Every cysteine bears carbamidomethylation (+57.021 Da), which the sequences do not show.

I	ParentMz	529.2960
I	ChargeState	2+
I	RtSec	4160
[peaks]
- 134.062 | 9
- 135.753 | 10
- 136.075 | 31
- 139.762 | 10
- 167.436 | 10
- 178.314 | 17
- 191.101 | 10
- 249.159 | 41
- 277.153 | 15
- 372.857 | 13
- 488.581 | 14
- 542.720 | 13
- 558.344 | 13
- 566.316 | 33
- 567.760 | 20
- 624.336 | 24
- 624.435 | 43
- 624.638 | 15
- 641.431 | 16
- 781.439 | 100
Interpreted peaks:
ion	m/z
y4	566.316
y6 +SK	781.439
b2 +YI	277.153
a2	249.159
imm Y	136.075
Proposed sequence: YISKMFLR
Confidence: 85%
Monoisotopic mass: 1056.5790 Da
Mass error: -1.5 ppm
Intensity explained: 48%
Cleavages seen: 2 of 7
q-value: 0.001
Residues the ladder does not order: Y1-I2, S3-K4, M5-R8

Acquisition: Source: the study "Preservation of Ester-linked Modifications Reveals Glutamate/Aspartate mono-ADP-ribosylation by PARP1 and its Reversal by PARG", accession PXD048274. Source species: Homo sapiens. The study develops sample preparation that preserves labile ester-linked modifications to detect aspartate/glutamate mono-ADP-ribosylation by PARP1 and its removal by PARG. These runs are mono-ADP-ribose peptide enrichments (AbD43647 antibody) from H2O2-treated HPF1 knockout U2OS cells, prepared as whole cell lysate or nuclear soluble fraction and acquired with HCD- or ETD-based methods. Experimental condition: strain: U2OS; material: cells; genotype: HPF1 knockout; treatment: hydrogen peroxide; dose: 2 mM; time: 10 min; extract: whole cell lysate, mono-ADP-ribose peptide enrichment. Proteolytic enzyme: trypsin. MS2 spectra: HCD, acquired on Orbitrap Fusion Lumos.